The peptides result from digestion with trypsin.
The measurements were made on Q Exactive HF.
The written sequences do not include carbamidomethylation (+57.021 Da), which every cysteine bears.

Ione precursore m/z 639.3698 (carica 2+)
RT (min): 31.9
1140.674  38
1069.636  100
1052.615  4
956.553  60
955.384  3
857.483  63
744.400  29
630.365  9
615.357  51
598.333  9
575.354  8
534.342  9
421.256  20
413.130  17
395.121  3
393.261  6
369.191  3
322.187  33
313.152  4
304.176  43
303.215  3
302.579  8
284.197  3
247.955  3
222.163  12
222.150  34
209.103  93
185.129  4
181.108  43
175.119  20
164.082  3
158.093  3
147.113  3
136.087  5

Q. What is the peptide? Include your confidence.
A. HALVLEPTNKR
Probability correct: 0.99

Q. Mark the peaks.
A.
| m/z | ion |
|---|---|
| 175.119 | y(1) |
| 303.215 | y(2) |
| 615.357 | y(5) |
| 744.400 | y(6) |
| 857.483 | y(7) |
| 956.553 | y(8) |
| 1069.636 | y(9) |
| 1140.674 | y(10) |
| 209.103 | b(2) |
| 322.187 | b(3) |
| 421.256 | b(4) |
| 534.342 | b(5) |
| 158.093 | y(1)-NH3 |
| 598.333 | y(5)-NH3 |
| 1052.615 | y(9)-NH3 |
| 304.176 | b(3)-H2O |
| 181.108 | a(2) |
| 393.261 | a(4) |
| 630.365 | precursor-H2O²⁺ |
| 185.129 | internal-AL |
| 284.197 | internal-ALV |
| 313.152 | internal-PTN |

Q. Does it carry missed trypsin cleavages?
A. 1 missed, following K10.

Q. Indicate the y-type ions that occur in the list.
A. y1, y2, y5, y6, y7, y8, y9 and y10.

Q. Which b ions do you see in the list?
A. b2, b3, b4 and b5.